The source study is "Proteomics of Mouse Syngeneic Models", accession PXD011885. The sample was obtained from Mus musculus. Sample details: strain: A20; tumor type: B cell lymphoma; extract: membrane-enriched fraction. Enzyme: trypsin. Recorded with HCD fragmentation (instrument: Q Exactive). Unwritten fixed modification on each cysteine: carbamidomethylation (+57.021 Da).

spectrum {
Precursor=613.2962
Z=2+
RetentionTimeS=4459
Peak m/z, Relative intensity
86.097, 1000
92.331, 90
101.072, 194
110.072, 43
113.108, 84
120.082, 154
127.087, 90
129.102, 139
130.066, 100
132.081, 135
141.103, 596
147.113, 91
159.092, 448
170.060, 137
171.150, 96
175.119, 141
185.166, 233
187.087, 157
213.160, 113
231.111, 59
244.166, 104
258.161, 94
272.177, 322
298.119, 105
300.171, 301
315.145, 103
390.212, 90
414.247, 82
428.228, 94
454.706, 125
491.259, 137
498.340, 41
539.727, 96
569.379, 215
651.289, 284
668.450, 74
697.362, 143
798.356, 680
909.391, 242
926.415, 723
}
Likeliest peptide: IWQFCTGASR
Chance of being right: 0.99
Modifications: only the fixed ones; Precursor error: +5.6 ppm; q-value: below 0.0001; Protein: T-lymphocyte surface antigen Ly-9 (Ly9, Q01965); Protein positions: 238-247; Measured neutral mass: 1224.578 Da; Order taken from the database: I1-W2, G7-S9
Assignments:
y1 +R 175.12
y4 +GAS 390.21
y5 +T 491.26
y6 +C 651.29
y7 +F 798.36
y8 +Q 926.42
b2 +IW 300.17
b3 +Q 428.23
y8-17 909.39
y8-18^2 454.71
a2 272.18
WQ internal 315.15
imm. L/I 86.10
imm. Q 101.07
imm. F 120.08
imm. W 159.09